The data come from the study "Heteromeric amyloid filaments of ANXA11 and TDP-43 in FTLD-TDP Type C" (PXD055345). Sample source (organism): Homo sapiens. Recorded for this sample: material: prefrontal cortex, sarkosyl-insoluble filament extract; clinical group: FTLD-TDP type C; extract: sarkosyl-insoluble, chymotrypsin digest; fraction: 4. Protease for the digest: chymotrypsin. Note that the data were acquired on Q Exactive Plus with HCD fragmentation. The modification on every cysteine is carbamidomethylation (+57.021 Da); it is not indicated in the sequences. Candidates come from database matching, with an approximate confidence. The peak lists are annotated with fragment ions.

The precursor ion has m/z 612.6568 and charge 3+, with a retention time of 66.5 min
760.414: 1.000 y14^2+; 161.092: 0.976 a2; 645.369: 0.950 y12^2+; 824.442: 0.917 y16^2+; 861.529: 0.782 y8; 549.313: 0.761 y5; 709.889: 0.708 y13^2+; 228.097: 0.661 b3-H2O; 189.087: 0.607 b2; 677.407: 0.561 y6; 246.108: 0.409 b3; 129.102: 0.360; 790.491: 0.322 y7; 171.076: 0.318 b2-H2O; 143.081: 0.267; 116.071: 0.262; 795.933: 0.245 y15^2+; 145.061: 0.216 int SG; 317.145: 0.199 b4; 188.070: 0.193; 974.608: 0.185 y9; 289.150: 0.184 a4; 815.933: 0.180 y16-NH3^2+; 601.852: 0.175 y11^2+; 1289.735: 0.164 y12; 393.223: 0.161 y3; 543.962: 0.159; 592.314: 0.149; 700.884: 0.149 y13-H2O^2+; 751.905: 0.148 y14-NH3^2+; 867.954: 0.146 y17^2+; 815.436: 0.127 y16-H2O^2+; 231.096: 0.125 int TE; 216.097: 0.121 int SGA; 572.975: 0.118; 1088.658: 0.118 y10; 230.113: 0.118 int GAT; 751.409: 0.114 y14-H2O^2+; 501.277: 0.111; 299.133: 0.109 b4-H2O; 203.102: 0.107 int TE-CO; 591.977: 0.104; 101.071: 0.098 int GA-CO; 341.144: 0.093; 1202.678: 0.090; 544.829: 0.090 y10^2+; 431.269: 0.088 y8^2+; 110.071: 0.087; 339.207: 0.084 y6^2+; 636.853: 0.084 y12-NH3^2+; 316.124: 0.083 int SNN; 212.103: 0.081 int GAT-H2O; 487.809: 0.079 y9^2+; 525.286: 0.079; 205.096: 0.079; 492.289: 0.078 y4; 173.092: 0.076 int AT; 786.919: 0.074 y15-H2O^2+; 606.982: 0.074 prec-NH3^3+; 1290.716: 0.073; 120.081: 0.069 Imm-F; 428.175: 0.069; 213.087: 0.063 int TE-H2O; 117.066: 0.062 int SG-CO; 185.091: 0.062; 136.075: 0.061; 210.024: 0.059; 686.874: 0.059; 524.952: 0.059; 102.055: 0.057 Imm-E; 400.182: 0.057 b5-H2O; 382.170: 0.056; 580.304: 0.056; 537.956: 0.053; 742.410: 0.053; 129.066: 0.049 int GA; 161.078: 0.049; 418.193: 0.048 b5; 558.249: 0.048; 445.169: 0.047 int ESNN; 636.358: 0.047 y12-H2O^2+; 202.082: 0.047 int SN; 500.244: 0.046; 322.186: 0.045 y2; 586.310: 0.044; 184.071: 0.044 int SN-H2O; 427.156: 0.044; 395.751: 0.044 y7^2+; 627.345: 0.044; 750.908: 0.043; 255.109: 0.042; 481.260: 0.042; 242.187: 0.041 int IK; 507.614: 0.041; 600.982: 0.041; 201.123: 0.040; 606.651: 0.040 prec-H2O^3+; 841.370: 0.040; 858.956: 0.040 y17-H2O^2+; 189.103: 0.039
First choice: TSGATESNNIAIKGVARF - 99%
Precursor error: -2.8 ppm
Matched intensity: 80%
Cleavages seen: 16 of 17
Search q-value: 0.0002
Species: Homo sapiens
Precursor neutral mass: 1834.949 Da
Residues whose order the peaks leave open: R17-F18